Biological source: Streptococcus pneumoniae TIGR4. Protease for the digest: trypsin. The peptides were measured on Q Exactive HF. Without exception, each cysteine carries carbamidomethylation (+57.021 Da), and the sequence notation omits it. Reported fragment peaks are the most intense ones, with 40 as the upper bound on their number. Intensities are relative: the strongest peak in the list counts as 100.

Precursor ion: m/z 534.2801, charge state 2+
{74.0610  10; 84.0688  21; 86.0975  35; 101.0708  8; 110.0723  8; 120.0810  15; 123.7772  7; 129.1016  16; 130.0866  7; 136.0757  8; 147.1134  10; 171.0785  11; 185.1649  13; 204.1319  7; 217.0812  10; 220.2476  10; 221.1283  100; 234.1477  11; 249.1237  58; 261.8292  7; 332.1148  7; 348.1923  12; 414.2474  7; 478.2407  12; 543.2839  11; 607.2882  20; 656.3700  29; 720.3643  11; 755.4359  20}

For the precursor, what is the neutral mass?
1066.546 Da, where the mass equals 2 times (m/z − 1.00728).

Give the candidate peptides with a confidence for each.
1) TFVIEVM(+15.99)GR (prob. 0.98)

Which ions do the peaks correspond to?
mz,ion
478.2407,y4
607.2882,y5
249.1237,b2
348.1923,b3
414.2474,y4-CH4SO
656.3700,y6-CH4SO
74.0610,a1
221.1283,a2
86.0975,Imm-L/I
120.0810,Imm-F

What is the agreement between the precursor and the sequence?
Theoretical m/z 534.2813; mass error -2.3 ppm.

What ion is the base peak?
mz=221.1283; ion=a2; description=the first 2 residues (TF), charge 1+, minus CO